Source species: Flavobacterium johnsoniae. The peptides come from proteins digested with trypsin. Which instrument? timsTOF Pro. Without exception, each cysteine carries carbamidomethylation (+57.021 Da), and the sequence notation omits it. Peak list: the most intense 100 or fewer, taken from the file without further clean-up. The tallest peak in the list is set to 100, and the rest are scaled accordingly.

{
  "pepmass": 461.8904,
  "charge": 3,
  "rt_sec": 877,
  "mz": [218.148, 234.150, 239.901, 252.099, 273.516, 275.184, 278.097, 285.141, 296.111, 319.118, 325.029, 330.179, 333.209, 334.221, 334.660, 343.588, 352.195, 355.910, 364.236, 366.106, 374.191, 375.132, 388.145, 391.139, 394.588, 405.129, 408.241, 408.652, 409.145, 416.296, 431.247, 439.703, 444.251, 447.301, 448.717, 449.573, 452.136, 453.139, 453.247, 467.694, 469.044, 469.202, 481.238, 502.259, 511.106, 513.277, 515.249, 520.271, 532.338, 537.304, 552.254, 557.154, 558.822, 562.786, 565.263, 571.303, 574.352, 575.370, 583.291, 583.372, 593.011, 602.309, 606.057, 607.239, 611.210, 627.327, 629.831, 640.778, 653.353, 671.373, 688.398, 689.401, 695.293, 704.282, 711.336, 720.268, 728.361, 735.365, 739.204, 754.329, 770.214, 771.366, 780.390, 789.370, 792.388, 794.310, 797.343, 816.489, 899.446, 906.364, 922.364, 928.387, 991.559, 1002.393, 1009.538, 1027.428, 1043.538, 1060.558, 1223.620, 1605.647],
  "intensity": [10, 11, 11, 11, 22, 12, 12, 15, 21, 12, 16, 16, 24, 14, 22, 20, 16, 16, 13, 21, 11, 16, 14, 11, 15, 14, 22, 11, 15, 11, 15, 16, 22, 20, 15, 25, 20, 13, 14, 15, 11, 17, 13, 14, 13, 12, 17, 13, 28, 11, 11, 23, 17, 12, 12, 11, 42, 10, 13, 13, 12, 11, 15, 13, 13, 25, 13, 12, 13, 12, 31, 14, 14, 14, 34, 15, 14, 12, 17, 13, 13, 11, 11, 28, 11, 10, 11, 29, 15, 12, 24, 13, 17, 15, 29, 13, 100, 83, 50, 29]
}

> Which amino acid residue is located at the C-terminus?
Lysine, i.e. K.

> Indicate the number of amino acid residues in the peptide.
Residue count: 11.

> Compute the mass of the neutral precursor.
Applying (m/z − 1.00728) × 3 yields 1382.649 Da.

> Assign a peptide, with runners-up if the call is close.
{"CYEDKNLQVSK": "99%"}

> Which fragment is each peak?
333.209 is y3 | 574.352 is y5 | 671.373 is y6-NH3 | 688.398 is y6 | 689.401 is y6 isotope | 816.489 is y7 | 906.364 is b7-NH3 | 1043.538 is y9-NH3 | 1060.558 is y9 | 1223.620 is y10

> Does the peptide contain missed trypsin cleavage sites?
Missed cleavage count: 1; located after K5.

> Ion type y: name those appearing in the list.
y3, y5, y6, y7, y9 and y10.

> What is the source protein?
Penicillin-binding protein 1A (mrcA, Q8KRN9), residues 721 to 731.

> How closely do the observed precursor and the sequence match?
Calculation gives m/z 461.8906, hence an error of -0.5 ppm.